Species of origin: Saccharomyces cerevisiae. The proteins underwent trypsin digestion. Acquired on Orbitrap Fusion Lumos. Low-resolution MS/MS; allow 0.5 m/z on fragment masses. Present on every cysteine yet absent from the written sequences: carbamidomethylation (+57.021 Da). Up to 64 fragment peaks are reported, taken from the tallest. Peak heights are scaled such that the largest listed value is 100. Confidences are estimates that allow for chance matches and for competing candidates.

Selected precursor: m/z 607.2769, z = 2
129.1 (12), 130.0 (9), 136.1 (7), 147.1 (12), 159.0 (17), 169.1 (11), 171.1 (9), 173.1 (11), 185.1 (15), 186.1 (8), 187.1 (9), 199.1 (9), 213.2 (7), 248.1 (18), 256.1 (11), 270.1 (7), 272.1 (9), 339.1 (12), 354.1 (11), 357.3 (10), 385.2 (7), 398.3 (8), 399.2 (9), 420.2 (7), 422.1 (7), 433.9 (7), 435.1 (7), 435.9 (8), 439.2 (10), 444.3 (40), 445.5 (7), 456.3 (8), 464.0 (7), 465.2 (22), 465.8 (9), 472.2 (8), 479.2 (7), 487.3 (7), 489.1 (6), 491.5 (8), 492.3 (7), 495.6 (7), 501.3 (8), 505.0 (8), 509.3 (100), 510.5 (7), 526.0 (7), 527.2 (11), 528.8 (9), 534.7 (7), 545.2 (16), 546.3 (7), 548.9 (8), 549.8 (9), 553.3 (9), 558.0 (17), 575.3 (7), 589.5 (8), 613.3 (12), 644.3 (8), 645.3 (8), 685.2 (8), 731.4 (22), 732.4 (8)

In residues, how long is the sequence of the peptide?
A total of 11 residues.

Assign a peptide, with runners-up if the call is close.
DAS[Phospho]ESVTPVTK
ID confidence: probable, 95%
Close rivals: none close

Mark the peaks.
129.1 -> y1-H2O | 147.1 -> y1 | 159.0 -> a2 | 169.1 -> b2-H2O | 187.1 -> b2 | 248.1 -> y2 | 256.1 -> b3-H3PO4 | 354.1 -> b3 | 385.2 -> b4-H3PO4 | 444.3 -> y4 | 445.5 -> y4 iso1 | 465.2 -> b4-H2O or y9-H3PO4++ | 472.2 -> b5-H3PO4 | 545.2 -> y5 | 546.3 -> y5 iso1 | 549.8 -> y10++ | 644.3 -> y6 | 731.4 -> y7 | 732.4 -> y7 iso1

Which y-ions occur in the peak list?
y1, y2, y4, y5, y6, y7 and y10.

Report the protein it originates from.
Phosphatidate cytidylyltransferase (CDS1, P38221), residues 38 to 48.

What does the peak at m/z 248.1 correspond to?
m/z 248.1 is identified as y2, representing the last 2 residues (TK), charge 1+.

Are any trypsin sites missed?
No site was missed.